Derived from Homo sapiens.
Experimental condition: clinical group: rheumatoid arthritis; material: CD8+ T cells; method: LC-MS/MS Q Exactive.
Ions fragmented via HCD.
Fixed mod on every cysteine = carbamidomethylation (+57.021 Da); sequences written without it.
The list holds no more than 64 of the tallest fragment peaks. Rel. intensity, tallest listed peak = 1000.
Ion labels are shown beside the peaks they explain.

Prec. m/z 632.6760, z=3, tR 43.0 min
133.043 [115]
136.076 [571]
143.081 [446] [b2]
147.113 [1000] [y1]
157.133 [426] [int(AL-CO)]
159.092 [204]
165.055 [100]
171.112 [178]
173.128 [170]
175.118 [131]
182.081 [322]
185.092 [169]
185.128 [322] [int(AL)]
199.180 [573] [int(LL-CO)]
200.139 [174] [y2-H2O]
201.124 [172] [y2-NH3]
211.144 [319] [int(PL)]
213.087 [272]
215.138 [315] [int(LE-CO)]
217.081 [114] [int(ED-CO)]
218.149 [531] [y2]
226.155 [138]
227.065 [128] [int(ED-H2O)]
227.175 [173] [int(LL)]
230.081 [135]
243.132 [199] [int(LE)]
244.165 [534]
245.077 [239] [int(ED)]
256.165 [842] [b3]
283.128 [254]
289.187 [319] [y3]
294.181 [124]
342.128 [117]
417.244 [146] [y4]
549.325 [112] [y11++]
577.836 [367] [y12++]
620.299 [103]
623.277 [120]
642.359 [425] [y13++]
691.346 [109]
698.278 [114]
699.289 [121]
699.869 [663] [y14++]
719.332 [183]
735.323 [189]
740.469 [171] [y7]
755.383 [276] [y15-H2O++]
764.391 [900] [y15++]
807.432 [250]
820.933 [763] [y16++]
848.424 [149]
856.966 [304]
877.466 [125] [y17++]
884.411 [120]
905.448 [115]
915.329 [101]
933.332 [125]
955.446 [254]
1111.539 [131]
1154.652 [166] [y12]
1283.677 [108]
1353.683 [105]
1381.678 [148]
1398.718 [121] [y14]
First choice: AALLEDEGGSGRPLLQAAK
P(correct): 99%
Modifications: none
Theoretical neutral mass: 1895.0112 Da
Mass error: -2.7 ppm
Share of listed intensity explained: 62%
Cleavages seen: 12 of 18
Taxon: Homo sapiens
Precursor neutral mass: 1895.006 Da